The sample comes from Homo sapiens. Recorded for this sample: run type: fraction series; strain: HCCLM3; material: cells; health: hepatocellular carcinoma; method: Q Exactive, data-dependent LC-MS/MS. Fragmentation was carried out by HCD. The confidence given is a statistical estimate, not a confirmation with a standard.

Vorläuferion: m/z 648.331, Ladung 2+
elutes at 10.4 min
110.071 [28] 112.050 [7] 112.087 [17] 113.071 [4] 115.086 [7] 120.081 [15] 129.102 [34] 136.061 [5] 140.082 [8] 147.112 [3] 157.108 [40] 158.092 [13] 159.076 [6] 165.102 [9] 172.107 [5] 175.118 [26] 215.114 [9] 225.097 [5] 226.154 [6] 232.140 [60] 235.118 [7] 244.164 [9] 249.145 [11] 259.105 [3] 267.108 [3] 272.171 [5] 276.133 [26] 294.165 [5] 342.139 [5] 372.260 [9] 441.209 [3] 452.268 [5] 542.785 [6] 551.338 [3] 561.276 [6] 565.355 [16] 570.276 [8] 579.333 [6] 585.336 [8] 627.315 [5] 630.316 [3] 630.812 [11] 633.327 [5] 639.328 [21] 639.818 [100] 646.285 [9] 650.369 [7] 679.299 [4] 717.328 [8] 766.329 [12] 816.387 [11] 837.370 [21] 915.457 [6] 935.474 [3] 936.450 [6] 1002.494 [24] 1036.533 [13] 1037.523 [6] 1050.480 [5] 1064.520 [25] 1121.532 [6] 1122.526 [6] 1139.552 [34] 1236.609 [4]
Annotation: 175.118 y1; 232.140 y2; 646.285 y8; 717.328 y9; 816.387 y10; 915.457 y11; 1002.494 y12; 1139.552 y13; 570.276 y13^2+; 294.165 b2; 579.333 b5; 650.369 b6; 935.474 b11; 1064.520 b12; 1121.532 b13; 561.276 b13^2+; 157.108 y1-H2O; 158.092 y1-NH3; 215.114 y2-NH3; 1122.526 y13-NH3; 551.338 a5; 639.328 precursor-H2O^2+; 639.818 precursor-NH3^2+; 225.097 internal HS; 110.071 imm. H; 112.087 imm. R-NH3
Proposed peptide: RHSVVAGGGGGEGR [confident]
PTMs: none; Explained intensity: 61%; Bond coverage: 9 of 13; Organism: Homo sapiens